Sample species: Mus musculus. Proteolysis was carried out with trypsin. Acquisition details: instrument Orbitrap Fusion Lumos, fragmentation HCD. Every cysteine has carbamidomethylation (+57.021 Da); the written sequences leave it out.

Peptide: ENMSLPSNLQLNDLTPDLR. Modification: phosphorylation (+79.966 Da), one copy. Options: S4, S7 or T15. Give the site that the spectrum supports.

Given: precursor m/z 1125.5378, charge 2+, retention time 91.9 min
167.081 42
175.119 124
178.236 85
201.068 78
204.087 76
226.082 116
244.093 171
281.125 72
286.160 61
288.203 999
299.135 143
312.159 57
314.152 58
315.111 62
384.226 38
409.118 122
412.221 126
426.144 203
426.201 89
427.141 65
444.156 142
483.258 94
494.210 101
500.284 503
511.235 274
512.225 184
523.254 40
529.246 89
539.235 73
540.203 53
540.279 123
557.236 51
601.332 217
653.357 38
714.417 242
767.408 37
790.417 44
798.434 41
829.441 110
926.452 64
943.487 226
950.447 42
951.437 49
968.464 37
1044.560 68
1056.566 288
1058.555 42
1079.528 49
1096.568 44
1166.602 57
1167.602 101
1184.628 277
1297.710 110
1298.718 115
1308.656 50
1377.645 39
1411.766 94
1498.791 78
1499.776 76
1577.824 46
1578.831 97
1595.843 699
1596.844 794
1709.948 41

y13+ at 1498.791 and y14+ at 1595.843 can be explained by S4 but not by S7. Take y9+ at 1056.566, y10+ at 1184.628 and y14+ at 1595.843: this evidence fits S4 and not T15. S4 bears the modification, and the peptide is ENMS[Phospho]LPSNLQLNDLTPDLR.

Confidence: high, 90%
Ion assignments:
m/z 175.12: y1+
m/z 226.08: b2-H2O+
m/z 244.09: b2+
m/z 281.13: int PSN-H2O
m/z 288.20: y2+
m/z 299.14: int PSN
m/z 412.22: int LPSN
m/z 444.16: b4-H3PO4+
m/z 483.26: y4-NH3+
m/z 500.28: y4+
m/z 540.28: int PSNLQ
m/z 557.24: b5-H3PO4+
m/z 601.33: y5+
m/z 714.42: y6+
m/z 829.44: y7+
m/z 926.45: y8-NH3+
m/z 943.49: y8+
m/z 1056.57: y9+
m/z 1167.60: y10-NH3+
m/z 1184.63: y10+
m/z 1297.71: y11+
m/z 1298.72: y11+ M+1
m/z 1411.77: y12+
m/z 1498.79: y13+
m/z 1577.82: y14-H2O+
m/z 1595.84: y14+
m/z 1596.84: y14+ M+1